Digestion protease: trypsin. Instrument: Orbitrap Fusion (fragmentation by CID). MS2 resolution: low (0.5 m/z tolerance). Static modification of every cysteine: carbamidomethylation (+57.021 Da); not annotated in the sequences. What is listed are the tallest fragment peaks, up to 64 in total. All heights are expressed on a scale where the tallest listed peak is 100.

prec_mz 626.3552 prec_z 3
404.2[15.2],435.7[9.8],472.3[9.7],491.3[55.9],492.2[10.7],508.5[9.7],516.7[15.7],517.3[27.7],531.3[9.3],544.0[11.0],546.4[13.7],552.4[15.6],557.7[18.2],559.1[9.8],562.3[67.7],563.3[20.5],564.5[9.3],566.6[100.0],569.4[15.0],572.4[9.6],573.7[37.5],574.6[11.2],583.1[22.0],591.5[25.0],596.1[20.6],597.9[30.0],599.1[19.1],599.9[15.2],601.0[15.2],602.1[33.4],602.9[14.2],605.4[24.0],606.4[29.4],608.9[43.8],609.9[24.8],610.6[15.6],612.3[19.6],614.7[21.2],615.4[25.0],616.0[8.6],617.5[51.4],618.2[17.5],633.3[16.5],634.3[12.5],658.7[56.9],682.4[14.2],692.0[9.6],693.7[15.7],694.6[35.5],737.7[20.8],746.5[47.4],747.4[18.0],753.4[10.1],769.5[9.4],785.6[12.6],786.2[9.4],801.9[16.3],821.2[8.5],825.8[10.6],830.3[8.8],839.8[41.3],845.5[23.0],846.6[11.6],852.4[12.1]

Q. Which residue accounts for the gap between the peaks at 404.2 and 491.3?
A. The gap amounts to 87.1; the matching residue is serine (S) at residue mass 87.0.

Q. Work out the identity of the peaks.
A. [(404.2, "y3"), (491.3, "y4"), (562.3, "y5"), (633.3, "y6"), (746.5, "y7"), (845.5, "y8"), (566.6, "b9^2"), (658.7, "b11^2"), (737.7, "b13^2"), (492.2, "y4 iso1"), (563.3, "y5 iso1"), (747.4, "y7 iso1"), (846.6, "y8 iso1")]

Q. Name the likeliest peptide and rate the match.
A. DKRLENLYVLAASQTR (prob. 0.99)

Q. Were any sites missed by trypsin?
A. missed=2; after K2 and R3.

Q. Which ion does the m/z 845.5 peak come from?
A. m/z 845.5, ion y8, the last 8 residues (VLAASQTR), charge 1+.

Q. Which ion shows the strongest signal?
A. For m/z 566.6, the assignment is b9^2: the first 9 residues (DKRLENLYV), charge 2+.